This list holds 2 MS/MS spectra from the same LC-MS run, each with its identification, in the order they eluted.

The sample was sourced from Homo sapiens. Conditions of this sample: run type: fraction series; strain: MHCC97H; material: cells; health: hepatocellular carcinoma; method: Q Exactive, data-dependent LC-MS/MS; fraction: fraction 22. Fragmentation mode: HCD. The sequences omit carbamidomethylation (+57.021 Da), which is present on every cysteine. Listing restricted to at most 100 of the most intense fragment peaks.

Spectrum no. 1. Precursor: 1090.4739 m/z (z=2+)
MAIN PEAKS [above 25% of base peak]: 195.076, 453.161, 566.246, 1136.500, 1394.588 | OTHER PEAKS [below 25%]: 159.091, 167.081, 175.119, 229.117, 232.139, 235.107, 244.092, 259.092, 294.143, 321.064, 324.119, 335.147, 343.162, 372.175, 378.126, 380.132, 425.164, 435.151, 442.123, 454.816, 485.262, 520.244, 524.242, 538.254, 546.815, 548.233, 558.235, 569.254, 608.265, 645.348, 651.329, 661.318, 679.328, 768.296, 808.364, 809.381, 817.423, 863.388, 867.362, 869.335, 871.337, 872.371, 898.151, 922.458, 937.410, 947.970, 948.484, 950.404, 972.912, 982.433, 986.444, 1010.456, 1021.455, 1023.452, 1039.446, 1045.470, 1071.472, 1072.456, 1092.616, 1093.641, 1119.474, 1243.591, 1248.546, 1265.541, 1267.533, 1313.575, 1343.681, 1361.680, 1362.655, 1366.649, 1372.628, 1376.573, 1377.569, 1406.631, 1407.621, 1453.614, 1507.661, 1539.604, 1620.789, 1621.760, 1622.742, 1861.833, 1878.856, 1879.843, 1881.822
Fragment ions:
- 175.119: y1 +R
- 335.147: y2 +C
- 608.265: y4 +CI
- 768.296: y5 +C
- 869.335: y6 +T
- 982.433: y7 +L
- 1039.446: y8 +G
- 1136.500: y9 +P
- 1265.541: y10 +E
- 1394.588: y11 +E
- 1507.661: y12 +I
- 1878.856: y15 +EEL
- 1119.474: y9-NH3
- 1376.573: y11-H2O
- 1377.569: y11-NH3
- 1861.833: y15-NH3
- 372.175: EEL internal
- 485.262: EELI internal
What it could be:
* [Acetyl]-QMEELIEEPGLTCCICR: 99%
Elemental formula: C88H146N24O32S4 | Precursor mass error: -3.9 ppm | Backbone bonds with an ion: 12 of 16

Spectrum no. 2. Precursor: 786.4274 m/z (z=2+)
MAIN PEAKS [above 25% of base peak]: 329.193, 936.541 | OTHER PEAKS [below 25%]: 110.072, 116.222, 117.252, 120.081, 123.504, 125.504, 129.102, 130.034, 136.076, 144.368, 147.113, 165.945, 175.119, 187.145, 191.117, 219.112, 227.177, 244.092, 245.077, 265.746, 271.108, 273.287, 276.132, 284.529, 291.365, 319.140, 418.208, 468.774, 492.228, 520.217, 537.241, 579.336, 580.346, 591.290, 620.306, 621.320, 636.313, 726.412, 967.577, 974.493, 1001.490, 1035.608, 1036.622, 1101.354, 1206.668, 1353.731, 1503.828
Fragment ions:
- 175.119: y1 +R
- 329.193: y3 +PG
- 579.336: y5 +HI
- 936.541: y8 +PIF
- 468.774: y8++
- 1035.608: y9 +V
- 1206.668: y11 +GN
- 1353.731: y12 +F
- 219.112: b2 +AF
- 537.241: b5 +FGN
- 636.313: b6 +V
- 520.217: b5-NH3
- 191.117: a2
- 319.140: FGN internal
- 418.208: FGNV internal
- 110.072: H immonium
- 120.081: F immonium
What it could be:
* AFFGNVPIFHIPGR: 99%
Elemental formula: C77H110N20O16 | Precursor mass error: -0.4 ppm | Backbone bonds with an ion: 7 of 13